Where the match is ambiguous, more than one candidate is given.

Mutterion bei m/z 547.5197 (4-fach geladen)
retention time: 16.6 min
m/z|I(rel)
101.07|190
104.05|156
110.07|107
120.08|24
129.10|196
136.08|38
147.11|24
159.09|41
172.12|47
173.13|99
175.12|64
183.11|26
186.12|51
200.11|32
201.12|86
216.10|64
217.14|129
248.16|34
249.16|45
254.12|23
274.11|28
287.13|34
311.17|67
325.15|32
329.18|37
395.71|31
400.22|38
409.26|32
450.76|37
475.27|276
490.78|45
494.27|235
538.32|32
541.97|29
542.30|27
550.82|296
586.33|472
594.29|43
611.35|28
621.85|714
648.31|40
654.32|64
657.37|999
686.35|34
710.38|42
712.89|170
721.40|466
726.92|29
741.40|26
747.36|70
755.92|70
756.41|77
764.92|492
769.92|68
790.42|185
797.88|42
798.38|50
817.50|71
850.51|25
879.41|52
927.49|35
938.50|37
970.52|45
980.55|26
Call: MLGKYTWGDAHHPVMSQTK
ID confidence: confident, 99%
Matched intensity: 21%
Protein match: Cytochrome-c oxidase (DEACI_0711, A0A8S0WEF1)
Residues: 104-122
Species: Acididesulfobacillus acetoxydans
Observed mass: 2186.050 Da
Fragment ions:
129.10 y1-18
101.07 imm Q
790.42 y7
104.05 imm M
217.14 a2
110.07 imm H
747.36 y13(2+)
654.32 y12(2+)
879.41 y15(2+)
798.38 y14(2+) iso1
594.29 y5
797.88 y14(2+)
159.09 imm W
648.31 y17(3+)
136.08 imm Y
927.49 y8
248.16 y2
395.71 y7(2+)
147.11 y1

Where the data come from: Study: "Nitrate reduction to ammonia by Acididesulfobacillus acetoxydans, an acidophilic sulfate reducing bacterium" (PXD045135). The origin of the sample is Acididesulfobacillus acetoxydans. Sample details: strain: DSM 29876; material: cells; medium: anoxic basal medium with glycerol and yeast extract; time: mid-exponential phase; treatment: nitrate as electron acceptor (20 mM nitrate). Cleaved with trypsin. MS instrument: Orbitrap Exploris 480 | fragmentation: HCD.